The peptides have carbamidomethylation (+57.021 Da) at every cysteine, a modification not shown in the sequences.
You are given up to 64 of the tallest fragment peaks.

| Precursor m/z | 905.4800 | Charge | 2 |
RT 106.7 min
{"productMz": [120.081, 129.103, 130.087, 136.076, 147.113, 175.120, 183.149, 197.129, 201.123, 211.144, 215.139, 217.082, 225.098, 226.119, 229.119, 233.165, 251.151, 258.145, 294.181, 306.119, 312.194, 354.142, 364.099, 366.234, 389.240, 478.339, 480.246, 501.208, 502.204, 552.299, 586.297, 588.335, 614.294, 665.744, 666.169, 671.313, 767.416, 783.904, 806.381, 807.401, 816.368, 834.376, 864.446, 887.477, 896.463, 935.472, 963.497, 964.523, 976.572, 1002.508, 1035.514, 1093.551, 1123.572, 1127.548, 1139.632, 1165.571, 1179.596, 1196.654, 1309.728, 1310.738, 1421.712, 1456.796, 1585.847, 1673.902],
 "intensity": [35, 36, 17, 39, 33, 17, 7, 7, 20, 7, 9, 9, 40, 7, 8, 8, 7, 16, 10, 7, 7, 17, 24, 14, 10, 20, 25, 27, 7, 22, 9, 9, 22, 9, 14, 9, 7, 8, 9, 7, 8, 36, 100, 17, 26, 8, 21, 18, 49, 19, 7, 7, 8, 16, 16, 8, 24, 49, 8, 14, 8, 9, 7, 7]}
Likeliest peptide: HSQ(deam)FLGYPITLYLEK
Est. probability: 0.50
Runners-up: HSQ(deam)FIGYPITLYLEK (0.50)
Labelled peaks (first sequence): {"120.081": "imm F", "129.103": "y1-H2O+", "130.087": "y1-NH3+", "136.076": "imm Y", "147.113": "y1+", "183.149": "int(PI-CO)", "197.129": "int(IT-H2O)", "211.144": "int(PI)", "215.139": "int(IT)", "217.082": "int(SQ(deam))", "225.098": "b2+", "258.145": "y2-H2O+", "294.181": "int(PIT-H2O)", "312.194": "int(PIT)", "354.142": "b3+", "389.240": "y3+", "501.208": "b4+", "552.299": "y4+", "586.297": "a5+", "588.335": "int(PITLY)", "614.294": "b5+", "671.313": "b6+", "806.381": "a7+", "816.368": "b7-H2O+", "834.376": "b7+", "896.463": "p-H2O++", "976.572": "y8+", "1127.548": "b10-H2O+", "1139.632": "y9+", "1196.654": "y10+", "1309.728": "y11+", "1421.712": "b12+", "1456.796": "y12+", "1585.847": "y13+"}

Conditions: The specimen is from Homo sapiens. Sample details: strain: HEK293; material: cells; dose: 25 µg peptide. Protease for the digest: trypsin. Fragmentation type: HCD.